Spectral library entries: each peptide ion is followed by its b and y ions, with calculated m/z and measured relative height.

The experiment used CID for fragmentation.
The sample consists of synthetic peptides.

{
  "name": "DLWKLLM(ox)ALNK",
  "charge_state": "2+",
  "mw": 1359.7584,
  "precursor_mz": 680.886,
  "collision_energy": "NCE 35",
  "peak_list": [[229.118, 526, "b(2)"], [261.156, 2368, "y(2)"], [374.240, 1053, "y(3)"], [415.198, 2368, "b(3)"], [445.277, 2368, "y(4)"], [473.791, 1578, "y(8)^2"], [494.270, 526, "b(8)^2"], [543.293, 1316, "b(4)"], [566.831, 7632, "y(9)^2"], [592.312, 4473, "y(5)"], [623.373, 4736, "y(10)^2"], [656.377, 3420, "b(5)"], [705.396, 7104, "y(6)"], [769.461, 2896, "b(6)"], [818.480, 10000, "y(7)"], [916.496, 1578, "b(7)"], [946.575, 5264, "y(8)"], [987.533, 1578, "b(8)"], [1100.617, 2896, "b(9)"], [1132.655, 789, "y(9)"], [1214.660, 1316, "b(10)"]]
}

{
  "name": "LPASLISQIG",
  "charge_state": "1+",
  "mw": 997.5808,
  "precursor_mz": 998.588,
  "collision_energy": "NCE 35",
  "peak_list": [[369.213, 500, "b(4)"], [482.297, 2100, "b(5)"], [595.381, 2400, "b(6)"], [682.413, 500, "b(7)"], [717.414, 100, "y(7)"], [810.472, 7002, "b(8)"], [885.504, 200, "y(9)"], [923.556, 10000, "b(9)"]]
}

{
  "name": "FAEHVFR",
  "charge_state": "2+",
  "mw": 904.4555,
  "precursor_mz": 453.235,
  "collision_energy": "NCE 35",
  "peak_list": [[175.119, 1100, "y(1)"], [219.113, 4399, "b(2)"], [279.661, 4500, "y(4)^2"], [322.187, 5098, "y(2)"], [344.182, 5298, "y(5)^2"], [348.155, 1700, "b(3)"], [366.179, 400, "b(6)^2"], [379.701, 7598, "y(6)^2"], [421.256, 5601, "y(3)"], [485.214, 1500, "b(4)"], [558.315, 10000, "y(4)"], [584.283, 2700, "b(5)"], [687.357, 10000, "y(5)"], [731.351, 1100, "b(6)"], [758.394, 1700, "y(6)"]]
}

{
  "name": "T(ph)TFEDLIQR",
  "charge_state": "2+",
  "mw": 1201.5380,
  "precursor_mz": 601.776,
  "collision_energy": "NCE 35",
  "peak_list": [[175.119, 1600, "y(1)"], [265.176, 100, "y(4)^2"], [283.069, 3101, "b(2)"], [303.178, 10000, "y(2)"], [322.690, 700, "y(5)^2"], [387.211, 300, "y(6)^2"], [416.262, 9399, "y(3)"], [430.137, 1500, "b(3)"], [460.745, 6201, "y(7)^2"], [511.269, 1801, "y(8)^2"], [529.346, 6099, "y(4)"], [559.180, 7998, "b(4)"], [644.373, 8101, "y(5)"], [674.207, 2600, "b(5)"], [773.415, 8301, "y(6)"], [787.291, 2100, "b(6)"], [900.375, 1700, "b(7)"], [920.484, 8599, "y(7)"], [1028.434, 1500, "b(8)"]]
}

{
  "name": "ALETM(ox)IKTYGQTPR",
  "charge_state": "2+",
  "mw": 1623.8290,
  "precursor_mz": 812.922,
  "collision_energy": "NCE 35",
  "peak_list": [[272.172, 1000, "y(2)"], [558.299, 5000, "y(5)"], [562.254, 2000, "b(5)"], [605.816, 1000, "y(10)^2"], [656.340, 8999, "y(11)^2"], [675.338, 2000, "b(6)"], [721.363, 7998, "y(6)"], [777.403, 1000, "y(13)^2"], [822.410, 10000, "y(7)"], [904.481, 1000, "b(8)"], [950.505, 7002, "y(8)"], [1063.589, 3999, "y(9)"]]
}

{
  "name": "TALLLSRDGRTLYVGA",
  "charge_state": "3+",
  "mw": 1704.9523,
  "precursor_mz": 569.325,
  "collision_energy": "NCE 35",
  "peak_list": [[173.092, 400, "b(2)"], [246.145, 100, "y(3)"], [286.176, 1300, "b(3)"], [399.260, 1300, "b(4)"], [409.208, 200, "y(4)"], [464.267, 600, "b(9)^2"], [476.248, 200, "y(9)^2"], [512.344, 10000, "b(5)"], [542.317, 300, "b(10)^2"], [554.299, 1400, "y(10)^2"], [592.841, 200, "b(11)^2"], [597.815, 3799, "y(11)^2"], [599.376, 500, "b(6)"], [623.340, 100, "y(6)"], [649.383, 300, "b(12)^2"], [654.357, 5298, "y(12)^2"], [710.899, 6001, "y(13)^2"], [730.915, 1200, "b(13)^2"], [755.477, 200, "b(7)"], [767.441, 9600, "y(14)^2"], [779.441, 300, "y(7)"], [780.449, 3201, "b(14)^2"], [802.960, 400, "y(15)^2"], [808.960, 1000, "b(15)^2"]]
}

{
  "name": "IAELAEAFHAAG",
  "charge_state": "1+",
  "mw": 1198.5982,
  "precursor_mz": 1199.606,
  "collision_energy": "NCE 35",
  "peak_list": [[427.255, 200, "b(4)"], [498.292, 300, "b(5)"], [502.241, 300, "y(5)"], [573.278, 300, "y(6)"], [627.335, 300, "b(6)"], [698.372, 600, "b(7)"], [702.321, 200, "y(7)"], [773.358, 200, "y(8)"], [845.440, 1000, "b(8)"], [886.442, 500, "y(9)"], [982.499, 5200, "b(9)"], [1015.484, 300, "y(10)"], [1053.536, 10000, "b(10)"], [1124.573, 7700, "b(11)"]]
}

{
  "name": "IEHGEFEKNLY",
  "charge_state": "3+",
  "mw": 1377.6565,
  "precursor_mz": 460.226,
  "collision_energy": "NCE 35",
  "peak_list": [[182.081, 3201, "y(1)"], [243.134, 900, "b(2)"], [283.632, 400, "b(5)^2"], [295.165, 300, "y(2)"], [357.166, 400, "b(6)^2"], [380.193, 200, "b(3)"], [407.211, 1300, "y(6)^2"], [409.208, 100, "y(3)"], [421.688, 700, "b(7)^2"], [437.214, 100, "b(4)"], [485.735, 600, "b(8)^2"], [537.303, 1200, "y(4)"], [542.757, 1801, "b(9)^2"], [566.257, 900, "b(5)"], [568.772, 3601, "y(9)^2"], [599.299, 10000, "b(10)^2"], [633.293, 2100, "y(10)^2"], [666.346, 800, "y(5)"], [713.325, 400, "b(6)"], [813.414, 200, "y(6)"], [842.368, 500, "b(7)"], [970.463, 200, "b(8)"]]
}